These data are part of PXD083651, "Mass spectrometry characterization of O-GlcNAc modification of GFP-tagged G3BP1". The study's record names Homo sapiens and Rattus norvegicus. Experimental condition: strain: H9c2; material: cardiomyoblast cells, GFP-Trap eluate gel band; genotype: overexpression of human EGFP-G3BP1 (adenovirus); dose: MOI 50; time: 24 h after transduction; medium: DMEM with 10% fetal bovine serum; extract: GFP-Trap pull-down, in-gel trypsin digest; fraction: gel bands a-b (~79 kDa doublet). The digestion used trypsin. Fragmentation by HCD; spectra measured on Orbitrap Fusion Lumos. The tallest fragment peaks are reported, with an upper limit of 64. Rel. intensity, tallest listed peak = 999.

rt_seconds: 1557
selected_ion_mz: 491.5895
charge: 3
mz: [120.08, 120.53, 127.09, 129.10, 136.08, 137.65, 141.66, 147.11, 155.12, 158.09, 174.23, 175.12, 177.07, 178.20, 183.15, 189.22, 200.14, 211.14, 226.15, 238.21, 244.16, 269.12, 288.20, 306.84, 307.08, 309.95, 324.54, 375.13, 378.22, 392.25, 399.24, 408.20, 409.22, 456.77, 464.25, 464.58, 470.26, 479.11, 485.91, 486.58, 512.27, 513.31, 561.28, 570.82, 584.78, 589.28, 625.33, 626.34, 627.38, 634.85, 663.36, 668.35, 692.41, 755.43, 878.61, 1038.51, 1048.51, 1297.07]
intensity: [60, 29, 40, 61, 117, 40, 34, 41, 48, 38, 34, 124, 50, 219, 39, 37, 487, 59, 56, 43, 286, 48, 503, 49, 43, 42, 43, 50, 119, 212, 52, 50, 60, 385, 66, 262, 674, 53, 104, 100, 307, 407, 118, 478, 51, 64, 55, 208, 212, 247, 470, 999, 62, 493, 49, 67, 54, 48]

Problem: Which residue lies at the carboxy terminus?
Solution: The residue is arginine (R).

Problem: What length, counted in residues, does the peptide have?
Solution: Residue count: 12.

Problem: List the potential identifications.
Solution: M(+15.99)GQDLERPLELR
Posterior probability: 0.99
Lower-ranked matches: none in contention

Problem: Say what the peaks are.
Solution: 175.12 = y1, 288.20 = y2, 627.38 = y5, 392.25 = y6++, 456.77 = y7++, 513.31 = y8++, 570.82 = y9++, 634.85 = y10++, 663.36 = y11++, 158.09 = y1-NH3, 399.24 = y3-H2O, 626.34 = y10-NH3++, 269.12 = b3-CH4SO, 1038.51 = b9-H2O, 177.07 = a2, 470.26 = parent-CH4SO+++, 485.91 = parent-NH3+++

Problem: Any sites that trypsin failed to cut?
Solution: Missed cleavages: none.